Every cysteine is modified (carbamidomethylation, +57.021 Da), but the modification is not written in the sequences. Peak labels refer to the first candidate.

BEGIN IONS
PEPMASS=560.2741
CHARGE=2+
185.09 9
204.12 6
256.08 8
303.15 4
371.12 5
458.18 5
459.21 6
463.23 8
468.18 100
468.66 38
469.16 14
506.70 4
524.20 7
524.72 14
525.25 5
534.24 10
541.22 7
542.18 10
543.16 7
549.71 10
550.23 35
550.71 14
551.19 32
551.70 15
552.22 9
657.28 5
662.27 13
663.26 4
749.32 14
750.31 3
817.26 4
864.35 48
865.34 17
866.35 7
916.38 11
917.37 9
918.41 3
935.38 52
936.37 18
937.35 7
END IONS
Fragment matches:
* 185.09 = b2
* 204.12 = y2
* 256.08 = b3
* 303.15 = y3
* 371.12 = b4
* 458.18 = b5
* 459.21 = y9-H2O^2+
* 463.23 = y4
* 468.18 = y9^2+
* 524.72 = y10^2+
* 534.24 = y5
* 657.28 = b7
* 662.27 = y6
* 663.26 = y6 M+1
* 749.32 = y7
* 750.31 = y7 M+1
* 817.26 = b8
* 864.35 = y8
* 865.34 = y8 M+1
* 916.38 = b9
* 935.38 = y9
* 936.37 = y9 M+1
Candidate sequences:
* ALAN(deam)SQACVGK [99%]
PTMs: deamidation on N4; Molecular formula: C45H78N14O17S; Calculated monoisotopic mass: 1118.5390 Da; Error: -4.8 ppm; Bond coverage: 9 of 10; Measured neutral mass: 1118.534 Da

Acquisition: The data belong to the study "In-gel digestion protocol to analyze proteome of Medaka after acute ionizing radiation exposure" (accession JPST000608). Sample details: organism: Oryzias latipes (Medaka); genotype: wild type. Enzyme: trypsin. Fragment m/z values are accurate only to about 0.5.